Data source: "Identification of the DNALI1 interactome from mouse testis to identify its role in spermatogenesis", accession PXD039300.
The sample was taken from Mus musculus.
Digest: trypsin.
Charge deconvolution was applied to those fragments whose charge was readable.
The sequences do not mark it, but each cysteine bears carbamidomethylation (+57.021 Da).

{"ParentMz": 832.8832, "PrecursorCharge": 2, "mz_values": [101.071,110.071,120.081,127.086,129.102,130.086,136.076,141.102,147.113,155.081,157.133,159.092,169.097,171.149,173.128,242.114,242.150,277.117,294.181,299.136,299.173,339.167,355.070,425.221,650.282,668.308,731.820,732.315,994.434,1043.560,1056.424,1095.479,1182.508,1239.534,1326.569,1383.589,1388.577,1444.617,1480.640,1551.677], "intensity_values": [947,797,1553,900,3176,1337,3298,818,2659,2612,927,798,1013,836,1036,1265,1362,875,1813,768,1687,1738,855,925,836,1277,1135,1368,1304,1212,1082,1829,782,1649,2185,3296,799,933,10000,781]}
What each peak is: 147.113 y1 +K, 294.181 y2 +F, 425.221 y3 +M, 668.308 y5 +NE, 994.434 y7 +YY, 1095.479 y8 +T, 1182.508 y9 +S, 1239.534 y10 +G, 1326.569 y11 +S, 1383.589 y12 +G, 1480.640 y13 +P, 1551.677 y14 +A, 129.102 y1-H2O, 130.086 y1-NH3, 731.820 y13-H2O^2+, 732.315 y13-NH3^2+, 157.133 a2, 127.086 int(PG-CO), 141.102 int(AP-CO), 155.081 int(PG), 169.097 int(AP), 242.114 int(PGS), 299.136 int(PGSG), 120.081 imm(F), 136.076 imm(Y)
Proposed peptide: IAPGSGSTYYNEMFK (prob. 99%)
Modified residues: none | Elemental formula: C75H109N17O24S | Monoisotopic mass: 1663.7552 Da | Precursor mass error: -2.0 ppm | Matched intensity: 75% | Bond coverage: 12 of 14 | Protein: IgM heavy chain variable region (K7TRE7) | Location: 43-57 | Precursor neutral mass: 1663.752 Da | Stretches of unproven order: N11-E12